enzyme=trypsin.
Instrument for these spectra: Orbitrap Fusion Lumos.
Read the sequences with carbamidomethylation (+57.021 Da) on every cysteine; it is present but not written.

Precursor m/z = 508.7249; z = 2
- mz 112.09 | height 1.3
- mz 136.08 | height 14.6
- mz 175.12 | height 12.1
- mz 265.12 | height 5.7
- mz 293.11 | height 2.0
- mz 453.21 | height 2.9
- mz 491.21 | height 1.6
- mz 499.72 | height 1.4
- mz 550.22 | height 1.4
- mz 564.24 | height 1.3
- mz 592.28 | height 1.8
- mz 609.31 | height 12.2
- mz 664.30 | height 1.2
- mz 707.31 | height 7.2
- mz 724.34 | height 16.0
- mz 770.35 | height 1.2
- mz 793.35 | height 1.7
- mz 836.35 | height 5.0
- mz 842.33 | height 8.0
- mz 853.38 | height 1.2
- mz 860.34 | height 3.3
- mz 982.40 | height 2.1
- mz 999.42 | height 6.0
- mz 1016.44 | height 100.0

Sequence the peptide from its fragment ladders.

Given a precursor m/z of 508.7249 and a charge of 2+, the neutral mass equals 1015.435 Da.

y-ion ladder, read starting at the C-terminus, from H2O plus a proton (19.018):
y1 175.12: +156.10 = R
y3 453.21: +278.09 = possibly D + Y, or F + M, or M + M(+15.99)
y4 609.31: +156.10 = R
y5 724.34: +115.03 = D
y6 853.38: +129.04 = E
What remains between the final y ion and the whole peptide (MH+)? 163.06 = Y

b ions read from the N-terminal end; the starting point is a proton (1.007):
b2 293.11: +292.10 = possibly E + Y
b4 564.24: +271.13 = possibly D + R
b6 842.33: +278.09 = possibly D + Y, or F + M, or M + M(+15.99)
MH+ minus water minus the last b ion: 156.10 = R

Putting the steps together: YEDR[gap 278.09]R. This is not a full sequence.

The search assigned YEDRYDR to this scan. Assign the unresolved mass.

- YD: calculated 278.090, observed 278.09
Its calculated mass is 1015.436 Da, and the precursor gives 1015.435.

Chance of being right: 0.99
Peak identities: 112.09 -> imm. R-17, 136.08 -> imm. Y, 175.12 -> y1, 265.12 -> a2, 293.11 -> b2, 453.21 -> y3, 499.72 -> parent-18^2, 550.22 -> DRYD internal, 564.24 -> b4, 592.28 -> y4-17, 609.31 -> y4, 707.31 -> y5-17, 724.34 -> y5, 836.35 -> y6-17, 842.33 -> b6, 853.38 -> y6, 1016.44 -> parent